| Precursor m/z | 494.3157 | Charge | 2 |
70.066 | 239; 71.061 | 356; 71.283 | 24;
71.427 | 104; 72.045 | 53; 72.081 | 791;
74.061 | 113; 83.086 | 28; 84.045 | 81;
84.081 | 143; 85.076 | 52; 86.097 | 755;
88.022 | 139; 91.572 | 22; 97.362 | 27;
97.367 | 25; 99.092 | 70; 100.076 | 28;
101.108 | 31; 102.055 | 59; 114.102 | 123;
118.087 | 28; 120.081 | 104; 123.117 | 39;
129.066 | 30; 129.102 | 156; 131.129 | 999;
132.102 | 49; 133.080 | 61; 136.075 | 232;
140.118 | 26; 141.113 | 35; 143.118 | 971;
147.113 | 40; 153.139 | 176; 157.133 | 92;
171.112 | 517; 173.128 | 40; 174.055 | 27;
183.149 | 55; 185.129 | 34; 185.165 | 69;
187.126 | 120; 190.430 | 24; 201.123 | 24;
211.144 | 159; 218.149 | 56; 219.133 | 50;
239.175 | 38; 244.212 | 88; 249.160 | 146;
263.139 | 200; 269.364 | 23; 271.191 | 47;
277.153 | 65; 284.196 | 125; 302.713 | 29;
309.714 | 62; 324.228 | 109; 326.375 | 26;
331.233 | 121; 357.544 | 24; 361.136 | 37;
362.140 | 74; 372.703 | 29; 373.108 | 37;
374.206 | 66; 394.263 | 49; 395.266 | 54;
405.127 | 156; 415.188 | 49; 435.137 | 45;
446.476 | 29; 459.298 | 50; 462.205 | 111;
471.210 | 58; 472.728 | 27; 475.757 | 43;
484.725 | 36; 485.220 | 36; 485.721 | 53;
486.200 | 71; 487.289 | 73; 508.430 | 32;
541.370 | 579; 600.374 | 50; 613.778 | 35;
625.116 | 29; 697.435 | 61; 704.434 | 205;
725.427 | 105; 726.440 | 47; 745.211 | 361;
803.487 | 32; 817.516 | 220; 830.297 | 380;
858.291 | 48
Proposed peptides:
- AVLYPLIAK - fairly high, 95%
Elemental formula: C49H82N10O11 | Calculated mass: 986.6165 Da | Bond coverage: 6 of 8 | Protein's organism: Homo sapiens | Measured neutral mass: 986.617 Da | Residues the ladder does not order: A1-V2, P5-L6
What each peak is:
a2	143.118
V immonium	72.081
L/I immonium	86.097
y5	541.370
b2	171.112
P immonium	70.066
Y immonium	136.075
y7	817.516
y6	704.434
PL internal	211.144
y1-H2O	129.102
LY-CO internal	249.160
K-NH3 immonium	84.081
b3	284.196
y3	331.233
PLI internal	324.228
IA-CO internal	157.133
LYPL internal	487.289
LYP internal	374.206
LY internal	277.153
y2	218.149
PL-CO internal	183.149
PLIA internal	395.266
y5++	271.191
y1	147.113
IA internal	185.129
K immonium	101.108
y2-NH3	201.123

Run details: The sample comes from Homo sapiens. The sample: material: kidney tumour tissue; clinical group: renal cell carcinoma; extract: HLA class I immunopeptides (W6/32 immunoprecipitation); fraction: 5. These are peptides measured without any protease digest. For these measurements the instrument was Q Exactive HF.